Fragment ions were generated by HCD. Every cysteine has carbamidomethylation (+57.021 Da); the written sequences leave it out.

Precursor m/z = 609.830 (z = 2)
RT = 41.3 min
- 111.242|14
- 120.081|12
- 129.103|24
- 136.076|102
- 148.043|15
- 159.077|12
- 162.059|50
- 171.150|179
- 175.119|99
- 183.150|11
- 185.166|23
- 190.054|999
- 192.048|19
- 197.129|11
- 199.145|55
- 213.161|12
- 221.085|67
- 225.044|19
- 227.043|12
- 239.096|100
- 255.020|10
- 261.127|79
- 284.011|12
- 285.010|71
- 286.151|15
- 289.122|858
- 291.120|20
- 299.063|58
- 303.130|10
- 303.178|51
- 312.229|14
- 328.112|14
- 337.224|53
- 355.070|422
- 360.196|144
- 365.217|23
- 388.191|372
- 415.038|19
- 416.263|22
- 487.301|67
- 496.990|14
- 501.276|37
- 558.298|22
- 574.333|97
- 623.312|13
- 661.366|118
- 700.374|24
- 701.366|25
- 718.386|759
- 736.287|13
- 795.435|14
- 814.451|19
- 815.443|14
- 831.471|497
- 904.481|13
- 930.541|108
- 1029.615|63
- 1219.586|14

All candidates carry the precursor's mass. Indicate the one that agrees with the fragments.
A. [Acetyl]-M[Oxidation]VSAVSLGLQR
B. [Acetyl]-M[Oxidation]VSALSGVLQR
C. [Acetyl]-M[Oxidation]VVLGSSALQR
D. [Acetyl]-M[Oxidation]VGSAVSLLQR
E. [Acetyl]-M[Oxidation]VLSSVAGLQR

The answer is C, [Acetyl]-M[Oxidation]VVLGSSALQR. b and y ions matched in the spectrum: 7 for A, 7 for B, 15 for C, 7 for D and 7 for E.

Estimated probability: 0.99
Annotation:
159.077 → int(SA)
162.059 → a1
171.150 → int(VV-CO)
175.119 → y1
185.166 → int(VL-CO)
190.054 → b1
199.145 → int(VV)
213.161 → int(VL)
261.127 → a2
286.151 → y2-NH3
289.122 → b2
303.130 → int(GSSA)
303.178 → y2
312.229 → int(VVL)
360.196 → a3
388.191 → b3
416.263 → y3
487.301 → y4
501.276 → b4
558.298 → b5
574.333 → y5
661.366 → y6
700.374 → y7-H2O
701.366 → y7-NH3
718.386 → y7
814.451 → y8-NH3
831.471 → y8
930.541 → y9
1029.615 → y10